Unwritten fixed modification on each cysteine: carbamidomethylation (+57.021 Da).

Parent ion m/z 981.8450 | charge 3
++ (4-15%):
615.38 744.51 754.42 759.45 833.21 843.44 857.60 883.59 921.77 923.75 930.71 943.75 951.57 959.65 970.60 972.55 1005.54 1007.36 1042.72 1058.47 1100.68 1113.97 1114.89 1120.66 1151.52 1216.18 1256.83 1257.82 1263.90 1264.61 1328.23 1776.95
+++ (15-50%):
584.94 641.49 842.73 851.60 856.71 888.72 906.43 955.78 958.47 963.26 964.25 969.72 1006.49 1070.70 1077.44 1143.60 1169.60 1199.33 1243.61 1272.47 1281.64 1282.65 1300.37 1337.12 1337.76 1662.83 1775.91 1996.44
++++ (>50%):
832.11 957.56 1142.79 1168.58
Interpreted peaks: 584.94 = y11++; 615.38 = y6+; 641.49 = y12++; 744.51 = y7+; 832.11 = b16++; 843.44 = y8+; 888.72 = b17++; 906.43 = b9+; 957.56 = y9+; 958.47 = y9+ 13C; 1005.54 = b10+; 1100.68 = b21++; 1120.66 = b11+; 1151.52 = y11-NH3+; 1168.58 = y11+; 1169.60 = y11+ 13C; 1264.61 = y12-NH3+; 1281.64 = y12+; 1282.65 = y12+ 13C; 1300.37 = b25++; 1662.83 = b16+; 1775.91 = b17+; 1776.95 = b17+ 13C
Proposed peptide: PAPGIDLEIVDEEGNILPNNVEGNVGLR
Conf.: 90%
Alternative assignments: none
Formula: C127H207N35O45; Calculated mass: 2942.4985 Da; Error: +5.0 ppm; Matched intensity: 42%; Backbone bonds with an ion: 10 of 27; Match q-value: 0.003; Measured neutral mass: 2942.513 Da

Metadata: Sampled organism(s): Magallana gigas. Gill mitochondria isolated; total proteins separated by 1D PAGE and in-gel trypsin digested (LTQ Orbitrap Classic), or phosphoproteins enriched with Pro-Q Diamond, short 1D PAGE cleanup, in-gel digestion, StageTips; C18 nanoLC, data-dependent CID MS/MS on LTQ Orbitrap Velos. The sample: material: gill mitochondria; extract: phosphoprotein-enriched mitochondrial proteins. The peptides come from proteins digested with trypsin. Fragment masses are of low resolution, good to about 0.5 m/z.